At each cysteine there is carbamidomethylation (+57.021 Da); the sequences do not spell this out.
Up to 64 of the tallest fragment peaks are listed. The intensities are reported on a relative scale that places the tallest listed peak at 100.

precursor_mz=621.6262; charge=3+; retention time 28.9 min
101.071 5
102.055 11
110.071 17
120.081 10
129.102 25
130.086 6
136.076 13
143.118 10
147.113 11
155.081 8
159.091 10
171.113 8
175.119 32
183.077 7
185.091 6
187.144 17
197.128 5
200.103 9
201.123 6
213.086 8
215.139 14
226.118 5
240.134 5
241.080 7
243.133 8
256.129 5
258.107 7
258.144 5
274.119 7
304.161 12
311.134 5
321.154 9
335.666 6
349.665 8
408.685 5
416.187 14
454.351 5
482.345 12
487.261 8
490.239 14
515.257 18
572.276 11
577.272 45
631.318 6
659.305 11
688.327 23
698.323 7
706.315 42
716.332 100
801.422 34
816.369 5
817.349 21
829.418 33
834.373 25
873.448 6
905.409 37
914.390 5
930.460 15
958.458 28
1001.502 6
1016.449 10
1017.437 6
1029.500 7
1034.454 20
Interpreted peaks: 175.119 (y1 +R); 304.161 (y2 +E); 490.239 (y3 +W); 577.272 (y4 +S); 706.315 (y5 +E); 834.373 (y6 +Q); 905.409 (y7 +A); 1034.454 (y8 +E); 416.187 (b4); 515.257 (b5 +V); 572.276 (b6 +G); 659.305 (b7 +S); 716.332 (b8 +G); 829.418 (b9 +L); 958.458 (b10 +E); 1029.500 (b11 +A); 816.369 (y6-H2O); 817.349 (y6-NH3); 408.685 (y6-H2O^2); 1016.449 (y8-H2O); 321.154 (b7-H2O^2); 698.323 (b8-H2O); 349.665 (b8-H2O^2); 487.261 (a5); 631.318 (a7); 801.422 (a9); 930.460 (a10); 1001.502 (a11); 143.118 (internal GL-CO); 171.113 (internal GL); 200.103 (internal AQ); 215.139 (internal LE-CO); 240.134 (internal SGL-H2O); 243.133 (internal LE); 258.107 (internal QE); 258.144 (internal SGL); 274.119 (internal SW); 101.071 (imm(Q)); 102.055 (imm(E)); 159.091 (imm(W))
Call: RDSGVGSGLEAQESWER (99%)
Formula: C76H119N25O30; Monoisotopic mass: 1861.8555 Da; Share of listed intensity explained: 75%; Order taken from the database: R1-G4

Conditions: Sample conditions: run type: standard. Note that fragmentation was by HCD. Origin: chemical peptide synthesis.